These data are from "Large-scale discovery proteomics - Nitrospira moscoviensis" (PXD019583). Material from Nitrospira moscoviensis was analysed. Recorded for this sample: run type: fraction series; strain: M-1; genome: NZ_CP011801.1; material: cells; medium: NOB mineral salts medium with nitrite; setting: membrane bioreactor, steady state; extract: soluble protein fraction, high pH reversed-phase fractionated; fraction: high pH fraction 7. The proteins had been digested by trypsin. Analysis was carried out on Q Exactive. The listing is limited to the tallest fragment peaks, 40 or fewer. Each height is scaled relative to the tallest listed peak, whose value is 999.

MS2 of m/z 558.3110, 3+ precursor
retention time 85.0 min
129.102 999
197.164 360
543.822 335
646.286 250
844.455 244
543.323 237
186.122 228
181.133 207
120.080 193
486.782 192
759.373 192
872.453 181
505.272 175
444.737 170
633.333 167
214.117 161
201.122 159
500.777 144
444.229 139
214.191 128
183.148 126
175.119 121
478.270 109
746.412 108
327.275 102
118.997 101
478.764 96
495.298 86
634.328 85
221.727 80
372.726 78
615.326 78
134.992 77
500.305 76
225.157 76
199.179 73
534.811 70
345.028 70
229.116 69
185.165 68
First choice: NVDVIVTSVLQTTAGR
Match confidence: probable
Could also be: nothing close
Molecular formula: C71H125N21O25
Theoretical neutral mass: 1671.9155 Da
Precursor error: -2.6 ppm
Matched intensity: 16%
Source protein: TRAM domain-containing protein (NITMOv2_3471, A0A0K2GFY0)
Protein positions: 306-321
Order not shown by the fragments: N1-V2, D3-V9, T12-G15
Identified fragments:
m/z 186.122: a2
m/z 505.272: y5
m/z 633.333: y6
m/z 214.117: b2
m/z 175.119: y1
m/z 746.412: y7
m/z 615.326: y6-H2O